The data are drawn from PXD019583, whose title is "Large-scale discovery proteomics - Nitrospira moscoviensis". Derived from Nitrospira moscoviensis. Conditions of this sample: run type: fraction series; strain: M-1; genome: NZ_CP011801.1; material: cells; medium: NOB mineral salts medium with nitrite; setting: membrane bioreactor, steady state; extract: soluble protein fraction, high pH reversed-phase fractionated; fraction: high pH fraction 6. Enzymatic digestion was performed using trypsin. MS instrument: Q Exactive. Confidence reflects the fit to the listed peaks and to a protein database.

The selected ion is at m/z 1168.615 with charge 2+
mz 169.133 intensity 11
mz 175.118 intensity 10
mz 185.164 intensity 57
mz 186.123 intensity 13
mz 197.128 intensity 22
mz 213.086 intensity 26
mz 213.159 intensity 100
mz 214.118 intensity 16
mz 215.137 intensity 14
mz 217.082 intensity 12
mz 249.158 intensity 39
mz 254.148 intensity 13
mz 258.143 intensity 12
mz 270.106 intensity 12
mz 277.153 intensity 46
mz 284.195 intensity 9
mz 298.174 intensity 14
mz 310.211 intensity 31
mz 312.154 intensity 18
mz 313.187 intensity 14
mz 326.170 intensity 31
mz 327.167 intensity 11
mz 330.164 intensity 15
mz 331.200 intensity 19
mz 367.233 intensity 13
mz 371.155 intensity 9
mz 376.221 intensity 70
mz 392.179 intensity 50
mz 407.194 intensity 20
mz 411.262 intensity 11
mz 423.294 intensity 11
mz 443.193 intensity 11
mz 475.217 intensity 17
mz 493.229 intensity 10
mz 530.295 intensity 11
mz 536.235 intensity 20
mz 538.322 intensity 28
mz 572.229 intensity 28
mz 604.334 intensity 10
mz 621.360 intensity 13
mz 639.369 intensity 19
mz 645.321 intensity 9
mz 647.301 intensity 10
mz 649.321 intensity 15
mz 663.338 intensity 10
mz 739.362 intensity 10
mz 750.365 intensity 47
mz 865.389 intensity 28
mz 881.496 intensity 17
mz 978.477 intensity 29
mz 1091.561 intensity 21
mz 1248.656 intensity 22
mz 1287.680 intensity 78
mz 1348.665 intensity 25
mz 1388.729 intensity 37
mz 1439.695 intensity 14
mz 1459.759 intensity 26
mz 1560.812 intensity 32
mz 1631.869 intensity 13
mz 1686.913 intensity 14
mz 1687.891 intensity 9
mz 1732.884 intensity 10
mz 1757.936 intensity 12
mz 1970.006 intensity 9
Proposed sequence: VIYLDTATATPVILDTLEMEK - 0.99
Modified residues: none | Calculated mass: 2335.2233 Da | Bond coverage: 14 of 20 | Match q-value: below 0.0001 | Source protein: DNA-directed RNA polymerase subunit beta (rpoB, A0A0K2GAJ6) | Neutral mass: 2335.215 Da
Fragment ions:
m/z 169.133: int PV-CO
m/z 185.164: a2
m/z 197.128: int PV
m/z 213.159: b2
m/z 215.137: int TL
m/z 217.082: int DT
m/z 249.158: int IY-CO
m/z 258.143: y2-H2O
m/z 277.153: int IY
m/z 298.174: int TPV
m/z 310.211: int PVI
m/z 312.154: int LDT-H2O
m/z 330.164: int LDT
m/z 376.221: b3
m/z 392.179: int YLD
m/z 407.194: y3
m/z 423.294: int PVIL
m/z 475.217: int TLEM
m/z 493.229: int YLDT
m/z 536.235: y4
m/z 538.322: int PVILD
m/z 604.334: b5
m/z 639.369: int PVILDT
m/z 649.321: y5
m/z 750.365: y6
m/z 865.389: y7
m/z 978.477: y8
m/z 1091.561: y9
m/z 1287.680: y11
m/z 1388.729: y12
m/z 1459.759: y13
m/z 1560.812: y14
m/z 1732.884: y16